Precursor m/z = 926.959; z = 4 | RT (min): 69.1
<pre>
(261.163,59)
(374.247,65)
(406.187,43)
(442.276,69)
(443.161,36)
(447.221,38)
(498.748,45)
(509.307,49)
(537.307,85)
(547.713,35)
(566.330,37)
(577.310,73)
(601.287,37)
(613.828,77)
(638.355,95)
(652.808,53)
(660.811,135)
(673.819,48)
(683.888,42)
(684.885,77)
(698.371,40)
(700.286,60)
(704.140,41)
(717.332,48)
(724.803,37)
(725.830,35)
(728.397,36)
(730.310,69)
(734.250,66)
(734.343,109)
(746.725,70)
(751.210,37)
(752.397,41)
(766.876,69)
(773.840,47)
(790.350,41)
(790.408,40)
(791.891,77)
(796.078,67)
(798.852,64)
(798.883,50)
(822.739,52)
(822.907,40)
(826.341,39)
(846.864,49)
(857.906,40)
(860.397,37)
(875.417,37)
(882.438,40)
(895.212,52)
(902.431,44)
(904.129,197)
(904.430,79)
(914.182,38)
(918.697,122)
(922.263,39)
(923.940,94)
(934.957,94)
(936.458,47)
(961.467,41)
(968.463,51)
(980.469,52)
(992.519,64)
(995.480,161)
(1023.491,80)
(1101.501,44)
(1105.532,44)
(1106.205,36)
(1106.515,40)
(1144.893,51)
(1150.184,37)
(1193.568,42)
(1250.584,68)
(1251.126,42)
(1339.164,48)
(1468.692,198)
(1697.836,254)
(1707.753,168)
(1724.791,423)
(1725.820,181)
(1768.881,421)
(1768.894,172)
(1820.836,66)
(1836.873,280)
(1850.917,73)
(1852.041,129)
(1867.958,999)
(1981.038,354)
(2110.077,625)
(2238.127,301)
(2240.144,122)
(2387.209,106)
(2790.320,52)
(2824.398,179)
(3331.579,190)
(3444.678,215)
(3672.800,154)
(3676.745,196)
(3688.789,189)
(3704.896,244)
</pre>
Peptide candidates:
1. FLLYTNENPNNFQEIVADESTIASSNFKTNRK, probability 0.90
Mods: none
Elemental formula: C163H250N44O55
Monoisotopic mass: 3703.8118 Da
Intensity explained: 49%
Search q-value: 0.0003
Measured neutral mass: 3703.807 Da
Order not shown by the fragments: F1-L2, P9-F12, D18-S20, T21-K32
Explained peaks: 683.888 -> y12 2+; 1697.836 -> y15; 1768.881 -> y16; 1867.958 -> y17; 1981.038 -> y18; 2110.077 -> y19; 2238.127 -> y20; 746.725 -> y20 3+; 904.129 -> y24 3+; 2824.398 -> y25; 3331.579 -> y29; 3444.678 -> y30; 261.163 -> b2; 374.247 -> b3; 537.307 -> b4; 638.355 -> b5; 752.397 -> b6; 995.480 -> b8; 1724.791 -> b14; 1850.917 -> y17-NH3; 1468.692 -> y26-NH3 2+; 1707.753 -> b14-NH3; 1820.836 -> b15-NH3

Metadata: This one is from Bos taurus. The sample: material: feces; setting: rewilded free-ranging herd, forest and coastal foraging; extract: microbial cell protein, in-gel tryptic digest. The protease here was trypsin. Data acquired on timsTOF Pro.